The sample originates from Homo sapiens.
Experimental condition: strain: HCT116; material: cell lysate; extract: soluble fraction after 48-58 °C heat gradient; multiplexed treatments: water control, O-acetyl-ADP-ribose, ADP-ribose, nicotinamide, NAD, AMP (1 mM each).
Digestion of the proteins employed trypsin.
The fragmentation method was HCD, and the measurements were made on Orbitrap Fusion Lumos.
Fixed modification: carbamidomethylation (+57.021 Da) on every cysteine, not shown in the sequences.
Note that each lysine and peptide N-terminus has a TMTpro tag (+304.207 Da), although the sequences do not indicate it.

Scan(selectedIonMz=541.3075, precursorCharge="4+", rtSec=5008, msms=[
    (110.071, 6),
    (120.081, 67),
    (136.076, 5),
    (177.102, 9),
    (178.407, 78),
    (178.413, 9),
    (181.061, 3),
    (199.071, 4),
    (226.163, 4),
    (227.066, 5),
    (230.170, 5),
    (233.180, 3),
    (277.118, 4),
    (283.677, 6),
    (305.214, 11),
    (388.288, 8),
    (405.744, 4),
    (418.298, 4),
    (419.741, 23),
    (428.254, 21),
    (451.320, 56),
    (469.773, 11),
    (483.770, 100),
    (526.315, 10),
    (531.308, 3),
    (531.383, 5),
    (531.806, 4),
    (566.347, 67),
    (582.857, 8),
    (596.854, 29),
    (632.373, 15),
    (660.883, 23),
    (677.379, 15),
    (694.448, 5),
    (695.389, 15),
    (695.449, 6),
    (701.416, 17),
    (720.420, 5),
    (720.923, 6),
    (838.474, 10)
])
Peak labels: 451.32 = y1+ +K; 226.16 = y1++; 566.35 = y2+ +D; 283.68 = y2++; 695.39 = y3+ +E; 531.31 = b2+ +PE; 701.42 = b4+ +GL; 838.47 = b5+ +H; 419.74 = b5++; 483.77 = b6++ +Q; 596.85 = b8++ +LL; 632.37 = b9++ +A; 660.88 = b10++ +G; 677.38 = y3-H2O+; 277.12 = int FE; 110.07 = H immonium; 120.08 = F immonium; 305.21 = intact tag
Interpretation: PEGLHQLLAGFEDK
Probability: 0.99
Modifications: only the fixed ones
Monoisotopic mass: 2161.2028 Da
Error: -0.9 ppm
Matched intensity: 68%
Cleavages seen: 10 of 13
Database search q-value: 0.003
Precursor neutral mass: 2161.201 Da
Residues whose order the peaks leave open: P1-E2, G3-L4